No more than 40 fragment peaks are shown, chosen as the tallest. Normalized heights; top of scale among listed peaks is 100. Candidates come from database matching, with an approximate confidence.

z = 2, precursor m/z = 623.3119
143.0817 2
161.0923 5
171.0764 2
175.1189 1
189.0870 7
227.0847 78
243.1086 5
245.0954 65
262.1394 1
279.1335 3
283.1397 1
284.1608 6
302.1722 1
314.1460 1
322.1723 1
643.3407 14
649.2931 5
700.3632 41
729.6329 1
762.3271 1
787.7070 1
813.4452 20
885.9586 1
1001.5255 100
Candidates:
1. (ac)-MATSILGEEPR - weak, 40%
2. (ac)-MATSLLGEEPR - weak, 40%
Mass alone cannot separate the I and L versions.
Precursor neutral mass: 1244.609 Da
Peaks accounted for (first sequence): 161.09 is int(TS-28); 171.08 is int(TS-18); 175.12 is y1; 189.09 is int(TS); 227.08 is b2-18; 245.10 is b2; 284.16 is int(TSI-18); 302.17 is int(TSI); 700.36 is y6; 813.45 is y7; 1001.53 is y9

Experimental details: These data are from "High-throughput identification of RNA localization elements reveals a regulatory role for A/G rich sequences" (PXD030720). In terms of species, the sample is from Mus musculus. The sample: material: RNA pull-down eluate from differentiated neuronal cell lysate; extract: desthiobiotinylated RNA affinity purification. Protease for the digest: trypsin. For these measurements the instrument was Q Exactive HF. Fragment m/z values are singly charged equivalents where a charge could be assigned, and as recorded otherwise.